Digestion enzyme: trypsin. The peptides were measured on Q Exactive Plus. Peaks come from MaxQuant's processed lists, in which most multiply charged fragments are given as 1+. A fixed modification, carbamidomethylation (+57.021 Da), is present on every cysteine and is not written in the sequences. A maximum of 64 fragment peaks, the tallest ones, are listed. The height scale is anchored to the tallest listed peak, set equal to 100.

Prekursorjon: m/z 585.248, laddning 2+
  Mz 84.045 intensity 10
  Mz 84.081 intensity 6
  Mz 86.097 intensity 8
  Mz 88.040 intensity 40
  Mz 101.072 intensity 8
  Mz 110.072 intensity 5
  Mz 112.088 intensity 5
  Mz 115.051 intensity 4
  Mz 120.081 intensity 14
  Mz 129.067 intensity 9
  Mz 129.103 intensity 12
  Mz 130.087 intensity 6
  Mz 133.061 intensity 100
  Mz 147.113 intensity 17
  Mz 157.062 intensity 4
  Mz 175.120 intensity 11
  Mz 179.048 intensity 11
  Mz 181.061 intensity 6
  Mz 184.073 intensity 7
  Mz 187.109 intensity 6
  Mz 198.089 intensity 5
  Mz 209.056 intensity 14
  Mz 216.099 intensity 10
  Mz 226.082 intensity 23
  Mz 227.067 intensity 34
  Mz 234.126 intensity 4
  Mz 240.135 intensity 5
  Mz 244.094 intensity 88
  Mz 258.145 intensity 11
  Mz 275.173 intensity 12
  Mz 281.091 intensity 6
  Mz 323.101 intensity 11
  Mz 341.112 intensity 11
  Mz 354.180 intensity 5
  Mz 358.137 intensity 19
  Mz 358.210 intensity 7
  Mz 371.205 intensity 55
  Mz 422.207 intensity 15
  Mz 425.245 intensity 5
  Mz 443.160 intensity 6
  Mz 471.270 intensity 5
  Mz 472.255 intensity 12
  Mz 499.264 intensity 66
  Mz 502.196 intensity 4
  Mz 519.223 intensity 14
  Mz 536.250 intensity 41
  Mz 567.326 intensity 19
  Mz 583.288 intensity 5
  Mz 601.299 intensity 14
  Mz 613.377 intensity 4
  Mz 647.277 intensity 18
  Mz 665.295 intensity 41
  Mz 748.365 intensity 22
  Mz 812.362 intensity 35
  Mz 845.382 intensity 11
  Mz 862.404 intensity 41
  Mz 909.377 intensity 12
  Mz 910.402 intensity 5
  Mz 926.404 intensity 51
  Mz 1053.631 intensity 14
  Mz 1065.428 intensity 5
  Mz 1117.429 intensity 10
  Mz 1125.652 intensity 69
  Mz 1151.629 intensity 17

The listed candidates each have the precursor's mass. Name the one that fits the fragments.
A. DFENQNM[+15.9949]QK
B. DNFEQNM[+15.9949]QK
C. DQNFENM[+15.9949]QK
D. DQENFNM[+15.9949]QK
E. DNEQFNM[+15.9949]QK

Chosen: C (DQNFENM[+15.9949]QK). For the b and y ions, the match counts are 4 for A, 4 for B, 9 for C, 6 for D and 4 for E.

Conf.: secure, 99%
Fragment ions: 244.094 = b(2), 926.404 = y(7), 536.250 = y(4), 862.404 = y(7)-CH4SO, 665.295 = y(5), 88.040 = a(1), 812.362 = y(6), 227.067 = b(2)-NH3, 226.082 = b(2)-H2O, 748.365 = y(6)-CH4SO, 358.137 = b(3), 647.277 = y(5)-H2O, 147.113 = y(1), 422.207 = y(3), 120.081 = immonium F, 519.223 = y(4)-NH3, 601.299 = y(5)-CH4SO, 472.255 = y(4)-CH4SO, 129.103 = y(1)-H2O, 909.377 = y(7)-NH3, 275.173 = y(2), 341.112 = b(3)-NH3, 258.145 = y(2)-NH3, 216.099 = a(2), 84.045 = immonium E-H2O, 101.072 = immonium Q, 358.210 = y(3)-CH4SO, 130.087 = y(1)-NH3, 84.081 = immonium K-NH3